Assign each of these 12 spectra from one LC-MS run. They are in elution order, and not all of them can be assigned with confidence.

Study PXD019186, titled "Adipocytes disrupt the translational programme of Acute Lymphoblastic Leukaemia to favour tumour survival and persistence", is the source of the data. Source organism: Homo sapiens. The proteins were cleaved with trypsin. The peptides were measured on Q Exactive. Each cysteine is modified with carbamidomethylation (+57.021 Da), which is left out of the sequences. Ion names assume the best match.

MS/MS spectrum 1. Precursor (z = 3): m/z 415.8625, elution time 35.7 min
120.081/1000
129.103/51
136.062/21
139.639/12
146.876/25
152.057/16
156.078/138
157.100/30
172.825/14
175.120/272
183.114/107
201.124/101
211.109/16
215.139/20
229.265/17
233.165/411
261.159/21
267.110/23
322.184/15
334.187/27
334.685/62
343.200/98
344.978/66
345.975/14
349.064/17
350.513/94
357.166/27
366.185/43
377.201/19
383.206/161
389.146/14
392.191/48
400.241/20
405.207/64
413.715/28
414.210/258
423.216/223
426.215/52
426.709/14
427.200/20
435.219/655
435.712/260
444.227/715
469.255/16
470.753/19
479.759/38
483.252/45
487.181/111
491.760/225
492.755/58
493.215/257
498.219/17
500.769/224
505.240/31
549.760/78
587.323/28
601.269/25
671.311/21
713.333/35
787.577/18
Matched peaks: 120.081 immonium F | 175.120 y1+ | 183.114 internal IS-H2O | 201.124 internal IS | 233.165 a2+ | 261.159 b2+ | 343.200 y5-H3PO4++ | 383.206 prec-H3PO4+++ | 392.191 y5++ | 400.241 y3-H3PO4+ | 444.227 y7-H3PO4++ | 493.215 y7++ | 498.219 y3+ | 500.769 y8-H3PO4++ | 549.760 y8++
Call: FISDRES[Phospho]RR (medium)

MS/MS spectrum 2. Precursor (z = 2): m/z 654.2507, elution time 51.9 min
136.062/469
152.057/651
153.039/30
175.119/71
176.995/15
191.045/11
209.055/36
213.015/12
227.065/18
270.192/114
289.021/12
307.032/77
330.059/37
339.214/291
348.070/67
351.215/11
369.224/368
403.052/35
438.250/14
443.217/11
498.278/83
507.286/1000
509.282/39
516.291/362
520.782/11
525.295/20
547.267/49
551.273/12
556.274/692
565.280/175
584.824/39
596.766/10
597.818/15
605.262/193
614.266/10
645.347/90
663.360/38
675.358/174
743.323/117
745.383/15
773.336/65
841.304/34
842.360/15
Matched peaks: none
Call: unknown

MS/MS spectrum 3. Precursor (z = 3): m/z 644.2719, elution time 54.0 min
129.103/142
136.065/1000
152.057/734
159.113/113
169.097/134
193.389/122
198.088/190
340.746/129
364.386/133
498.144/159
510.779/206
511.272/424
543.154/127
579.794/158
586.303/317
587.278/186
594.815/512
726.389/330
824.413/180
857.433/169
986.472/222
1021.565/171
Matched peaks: none
Call: no peptide assigned

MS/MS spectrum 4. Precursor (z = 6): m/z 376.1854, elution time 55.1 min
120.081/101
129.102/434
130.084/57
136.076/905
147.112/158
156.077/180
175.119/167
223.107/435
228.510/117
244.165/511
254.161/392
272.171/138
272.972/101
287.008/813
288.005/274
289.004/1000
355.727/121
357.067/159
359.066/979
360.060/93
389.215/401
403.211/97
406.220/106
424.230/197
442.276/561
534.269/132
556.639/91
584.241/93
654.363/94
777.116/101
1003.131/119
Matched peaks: none
Call: none found

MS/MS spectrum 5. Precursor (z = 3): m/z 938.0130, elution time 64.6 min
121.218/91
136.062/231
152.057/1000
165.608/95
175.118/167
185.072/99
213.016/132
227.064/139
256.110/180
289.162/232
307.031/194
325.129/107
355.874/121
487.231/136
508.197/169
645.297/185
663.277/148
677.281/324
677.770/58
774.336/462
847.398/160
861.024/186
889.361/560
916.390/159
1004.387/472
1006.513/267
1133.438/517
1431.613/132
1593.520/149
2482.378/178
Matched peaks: none
Call: no confident match

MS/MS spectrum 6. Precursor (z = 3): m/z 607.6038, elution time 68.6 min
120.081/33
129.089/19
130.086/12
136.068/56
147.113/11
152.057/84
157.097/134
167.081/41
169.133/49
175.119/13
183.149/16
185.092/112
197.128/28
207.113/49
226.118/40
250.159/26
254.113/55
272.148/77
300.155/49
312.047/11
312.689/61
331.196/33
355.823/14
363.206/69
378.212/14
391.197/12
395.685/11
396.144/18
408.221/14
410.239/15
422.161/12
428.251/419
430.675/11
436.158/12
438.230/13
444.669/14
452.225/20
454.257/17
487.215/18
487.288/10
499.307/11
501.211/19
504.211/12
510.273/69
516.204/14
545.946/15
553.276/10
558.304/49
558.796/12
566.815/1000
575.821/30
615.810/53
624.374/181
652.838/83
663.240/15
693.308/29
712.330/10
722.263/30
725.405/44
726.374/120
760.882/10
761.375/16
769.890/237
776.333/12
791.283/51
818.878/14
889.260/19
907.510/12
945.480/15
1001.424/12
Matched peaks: 120.081 immonium F | 130.086 y1-NH3+ | 147.113 y1+ | 652.838 y12++ | 693.308 b12++ | 726.374 y13++ | 760.882 y14-H2O++ | 761.375 y14-NH3++ | 769.890 y14++
Call: DS[Phospho]SFSPGKEEKISDSK (very low); else DSS[Phospho]FSPGKEEKISDSK (very low)
Same sequence; the site is what is uncertain.

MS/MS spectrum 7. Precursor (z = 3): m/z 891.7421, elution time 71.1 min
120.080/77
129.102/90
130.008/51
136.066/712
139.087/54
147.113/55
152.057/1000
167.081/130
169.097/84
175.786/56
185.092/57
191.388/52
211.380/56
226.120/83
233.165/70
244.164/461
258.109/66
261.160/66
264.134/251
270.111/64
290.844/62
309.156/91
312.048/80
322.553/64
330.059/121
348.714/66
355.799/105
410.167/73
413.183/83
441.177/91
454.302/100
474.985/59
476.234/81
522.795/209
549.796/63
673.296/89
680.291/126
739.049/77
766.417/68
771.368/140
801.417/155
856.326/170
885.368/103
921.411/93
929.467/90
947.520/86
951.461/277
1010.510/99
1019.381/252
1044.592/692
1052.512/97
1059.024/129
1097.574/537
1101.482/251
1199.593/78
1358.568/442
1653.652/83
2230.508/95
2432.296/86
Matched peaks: 120.080 immonium F | 129.102 y1-H2O+ | 147.113 y1+ | 264.134 a3+ | 410.167 y6++ | 951.461 b9+ | 1052.512 b10+ | 1199.593 b11+
Call: YAGM[Oxidation]ALTNLTFGDVANKATLCS[Phospho]MK (very low); else YAGM[Oxidation]ALTNLTFGDVANKAT[Phospho]LCSMK (very low)
Same sequence; the site is what is uncertain.

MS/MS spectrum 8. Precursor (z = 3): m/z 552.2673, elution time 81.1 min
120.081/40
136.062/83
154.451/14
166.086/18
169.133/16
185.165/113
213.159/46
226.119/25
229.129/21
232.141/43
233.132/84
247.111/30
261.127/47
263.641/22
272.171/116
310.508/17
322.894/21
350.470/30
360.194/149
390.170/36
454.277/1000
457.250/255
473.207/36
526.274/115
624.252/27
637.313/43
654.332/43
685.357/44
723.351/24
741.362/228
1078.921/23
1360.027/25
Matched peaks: none
Call: no peptide assigned

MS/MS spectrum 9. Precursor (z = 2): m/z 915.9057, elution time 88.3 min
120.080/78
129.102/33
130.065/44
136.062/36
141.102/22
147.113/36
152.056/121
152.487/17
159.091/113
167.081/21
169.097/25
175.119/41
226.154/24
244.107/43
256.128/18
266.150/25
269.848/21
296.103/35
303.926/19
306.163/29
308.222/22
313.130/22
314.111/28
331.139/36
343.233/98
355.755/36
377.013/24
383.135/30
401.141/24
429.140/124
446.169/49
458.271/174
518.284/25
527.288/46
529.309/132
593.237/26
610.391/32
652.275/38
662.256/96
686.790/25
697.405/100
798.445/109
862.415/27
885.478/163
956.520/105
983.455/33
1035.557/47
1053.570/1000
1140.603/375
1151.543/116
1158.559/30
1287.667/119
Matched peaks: none
Call: no confident match

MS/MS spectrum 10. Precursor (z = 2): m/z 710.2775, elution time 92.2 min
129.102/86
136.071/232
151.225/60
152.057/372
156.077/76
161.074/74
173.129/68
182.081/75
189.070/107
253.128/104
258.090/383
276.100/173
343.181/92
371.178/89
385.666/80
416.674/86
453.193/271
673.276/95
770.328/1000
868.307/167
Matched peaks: none
Call: no peptide assigned

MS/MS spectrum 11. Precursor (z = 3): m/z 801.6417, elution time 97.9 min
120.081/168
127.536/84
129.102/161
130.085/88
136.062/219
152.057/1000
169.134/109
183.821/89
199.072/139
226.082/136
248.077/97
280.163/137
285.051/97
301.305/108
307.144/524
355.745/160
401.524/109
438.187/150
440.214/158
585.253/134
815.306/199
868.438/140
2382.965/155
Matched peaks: none
Call: no confident match

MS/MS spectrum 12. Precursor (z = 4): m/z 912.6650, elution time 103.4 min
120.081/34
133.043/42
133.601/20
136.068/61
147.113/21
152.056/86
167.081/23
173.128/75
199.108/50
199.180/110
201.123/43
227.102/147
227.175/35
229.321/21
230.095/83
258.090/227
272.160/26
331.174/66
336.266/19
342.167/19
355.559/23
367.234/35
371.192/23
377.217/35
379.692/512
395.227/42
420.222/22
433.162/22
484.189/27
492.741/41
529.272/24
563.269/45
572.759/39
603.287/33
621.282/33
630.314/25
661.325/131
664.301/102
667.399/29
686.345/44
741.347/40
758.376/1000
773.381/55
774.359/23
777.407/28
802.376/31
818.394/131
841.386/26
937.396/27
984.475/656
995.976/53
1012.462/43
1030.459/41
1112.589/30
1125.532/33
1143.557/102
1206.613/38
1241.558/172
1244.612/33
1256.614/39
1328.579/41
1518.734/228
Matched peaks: none
Call: no reliable match